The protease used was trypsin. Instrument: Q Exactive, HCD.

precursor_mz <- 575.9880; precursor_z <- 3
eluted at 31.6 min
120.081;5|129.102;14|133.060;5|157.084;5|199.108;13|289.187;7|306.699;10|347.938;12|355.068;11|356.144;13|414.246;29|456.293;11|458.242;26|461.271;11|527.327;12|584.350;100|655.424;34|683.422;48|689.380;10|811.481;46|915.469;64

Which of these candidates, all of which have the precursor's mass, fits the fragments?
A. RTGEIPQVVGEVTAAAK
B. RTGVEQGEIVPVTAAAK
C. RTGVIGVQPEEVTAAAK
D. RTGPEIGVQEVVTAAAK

Choice C, RTGVIGVQPEEVTAAAK.

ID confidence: 99%
Fragment ions: y1-H2O (129.10), y3 (289.19), internal PEE (356.14), b4 (414.25), y9 2+ (458.24), y5 (461.27), b5 (527.33), b6 (584.35), a7 (655.42), b7 (683.42), y7 (689.38), b8 (811.48), y9 (915.47)